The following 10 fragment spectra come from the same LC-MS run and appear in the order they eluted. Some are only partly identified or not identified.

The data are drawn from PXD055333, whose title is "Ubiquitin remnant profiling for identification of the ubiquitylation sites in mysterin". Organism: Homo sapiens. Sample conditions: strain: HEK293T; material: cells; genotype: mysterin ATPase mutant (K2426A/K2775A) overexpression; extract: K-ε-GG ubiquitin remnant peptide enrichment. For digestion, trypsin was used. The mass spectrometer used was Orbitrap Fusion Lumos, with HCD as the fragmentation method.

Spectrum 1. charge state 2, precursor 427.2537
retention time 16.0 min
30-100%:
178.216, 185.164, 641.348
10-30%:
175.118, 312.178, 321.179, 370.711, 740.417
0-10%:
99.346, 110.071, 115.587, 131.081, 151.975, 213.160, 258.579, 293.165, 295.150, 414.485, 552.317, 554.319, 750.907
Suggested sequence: unidentified

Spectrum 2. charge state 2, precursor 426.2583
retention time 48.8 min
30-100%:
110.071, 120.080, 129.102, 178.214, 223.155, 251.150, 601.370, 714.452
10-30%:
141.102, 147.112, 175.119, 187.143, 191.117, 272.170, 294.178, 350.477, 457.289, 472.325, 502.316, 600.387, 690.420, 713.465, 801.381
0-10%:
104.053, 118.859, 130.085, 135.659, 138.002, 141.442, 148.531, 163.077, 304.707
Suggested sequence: not identified

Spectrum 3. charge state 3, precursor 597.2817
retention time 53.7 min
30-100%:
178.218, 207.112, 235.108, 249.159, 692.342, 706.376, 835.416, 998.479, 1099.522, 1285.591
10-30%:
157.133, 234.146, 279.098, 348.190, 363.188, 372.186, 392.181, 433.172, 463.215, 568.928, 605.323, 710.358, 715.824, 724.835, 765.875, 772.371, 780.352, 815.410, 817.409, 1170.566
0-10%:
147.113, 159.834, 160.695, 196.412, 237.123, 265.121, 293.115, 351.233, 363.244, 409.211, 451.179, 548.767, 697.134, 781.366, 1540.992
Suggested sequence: VRTWYEYTWDSQR
Chance of being right: 35%
Runners-up: none of these [65%]
Peaks accounted for: b6-H2O²⁺ = 409.211, b5 = 706.376, b6-H2O = 817.409, b6 = 835.416, b7 = 998.479, b8 = 1099.522, b9 = 1285.591

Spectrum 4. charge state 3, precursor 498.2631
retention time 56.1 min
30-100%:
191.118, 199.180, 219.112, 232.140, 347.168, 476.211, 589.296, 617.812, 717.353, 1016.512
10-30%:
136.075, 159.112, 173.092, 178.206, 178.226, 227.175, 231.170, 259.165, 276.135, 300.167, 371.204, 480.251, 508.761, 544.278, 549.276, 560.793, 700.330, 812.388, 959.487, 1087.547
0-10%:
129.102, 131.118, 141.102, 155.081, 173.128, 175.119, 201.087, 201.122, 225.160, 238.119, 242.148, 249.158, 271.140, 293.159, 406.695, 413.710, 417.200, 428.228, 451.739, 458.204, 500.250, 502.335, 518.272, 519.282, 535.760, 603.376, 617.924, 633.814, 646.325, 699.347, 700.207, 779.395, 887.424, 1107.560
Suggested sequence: no reliable match

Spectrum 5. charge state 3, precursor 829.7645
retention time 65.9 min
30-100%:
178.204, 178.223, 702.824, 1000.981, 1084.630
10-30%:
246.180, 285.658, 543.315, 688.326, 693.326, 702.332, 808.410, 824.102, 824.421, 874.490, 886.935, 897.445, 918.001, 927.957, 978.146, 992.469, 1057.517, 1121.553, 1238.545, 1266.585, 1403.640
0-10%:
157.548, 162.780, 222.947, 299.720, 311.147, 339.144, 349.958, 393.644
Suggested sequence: none found

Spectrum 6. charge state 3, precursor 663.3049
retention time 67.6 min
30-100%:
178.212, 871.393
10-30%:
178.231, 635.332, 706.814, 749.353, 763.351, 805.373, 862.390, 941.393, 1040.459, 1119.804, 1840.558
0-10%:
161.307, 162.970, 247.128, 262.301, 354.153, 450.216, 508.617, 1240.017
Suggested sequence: unassigned

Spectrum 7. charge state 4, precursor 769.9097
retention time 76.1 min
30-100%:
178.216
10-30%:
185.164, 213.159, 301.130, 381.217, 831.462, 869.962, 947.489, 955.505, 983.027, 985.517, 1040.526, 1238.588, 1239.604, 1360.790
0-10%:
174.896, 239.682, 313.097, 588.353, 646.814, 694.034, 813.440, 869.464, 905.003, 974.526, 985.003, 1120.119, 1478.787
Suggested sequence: no reliable match

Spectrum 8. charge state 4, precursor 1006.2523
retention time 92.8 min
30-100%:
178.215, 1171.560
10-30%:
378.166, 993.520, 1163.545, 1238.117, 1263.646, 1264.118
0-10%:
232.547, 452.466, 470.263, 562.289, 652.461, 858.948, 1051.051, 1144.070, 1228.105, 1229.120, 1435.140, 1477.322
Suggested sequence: ILGQEGDASYLASEISTWDGVIVTPSEK(gg)AYEKPPEK
Chance of being right: 35%
Runners-up: ILGQEGDASYLASEISTWDGVIVTPSEKAYEK(gg)PPEK [25%]; none of these [40%]
Localization is not certain.
Peaks accounted for for the leading candidate: y4 = 470.263, y14²⁺ = 858.948, y17²⁺ = 993.520, y18²⁺ = 1051.051, y19²⁺ = 1144.070, y21-H2O²⁺ = 1229.120, y21²⁺ = 1238.117

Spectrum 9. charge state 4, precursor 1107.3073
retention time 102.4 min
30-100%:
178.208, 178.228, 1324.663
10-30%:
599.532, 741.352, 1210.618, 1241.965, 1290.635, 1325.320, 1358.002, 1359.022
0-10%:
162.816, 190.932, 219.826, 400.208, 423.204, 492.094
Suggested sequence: no confident match

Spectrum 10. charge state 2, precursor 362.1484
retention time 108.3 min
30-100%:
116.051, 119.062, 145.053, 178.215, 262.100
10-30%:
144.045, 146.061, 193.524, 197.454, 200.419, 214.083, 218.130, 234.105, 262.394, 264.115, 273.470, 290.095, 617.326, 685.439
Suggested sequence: not identified